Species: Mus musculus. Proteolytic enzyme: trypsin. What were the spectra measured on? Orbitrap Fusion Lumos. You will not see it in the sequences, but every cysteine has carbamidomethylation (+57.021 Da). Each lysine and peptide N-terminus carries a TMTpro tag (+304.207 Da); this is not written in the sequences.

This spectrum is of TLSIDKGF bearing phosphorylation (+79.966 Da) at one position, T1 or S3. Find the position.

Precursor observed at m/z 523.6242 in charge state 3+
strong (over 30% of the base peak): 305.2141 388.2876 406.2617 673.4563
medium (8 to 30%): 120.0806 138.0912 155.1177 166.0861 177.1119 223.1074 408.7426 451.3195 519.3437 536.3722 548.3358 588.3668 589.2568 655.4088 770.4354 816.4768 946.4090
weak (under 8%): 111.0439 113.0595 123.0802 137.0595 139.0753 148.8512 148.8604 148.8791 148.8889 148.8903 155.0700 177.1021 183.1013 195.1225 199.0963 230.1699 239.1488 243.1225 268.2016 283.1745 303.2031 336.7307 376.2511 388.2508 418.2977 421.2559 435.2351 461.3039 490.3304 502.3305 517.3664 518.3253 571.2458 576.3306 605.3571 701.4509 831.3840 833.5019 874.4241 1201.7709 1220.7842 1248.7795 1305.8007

Compatible with b1 at 406.2617 and b2 at 519.3437: S3. Not compatible: T1. The site turns out to be S3: TLS(ph)IDKGF.

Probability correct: 99%
Assigned peaks: immonium F = 120.0806, y1 = 166.0861, y2 = 223.1074, whole tag = 305.2141, b1 = 406.2617, b2 = 519.3437, b3-H3PO4 = 588.3668, DKG internal = 605.3571, y3 = 655.4088, b4-H3PO4 = 701.4509, y4 = 770.4354, b5-H3PO4 = 816.4768, b6-H3PO4 = 1248.7795, b7-H3PO4 = 1305.8007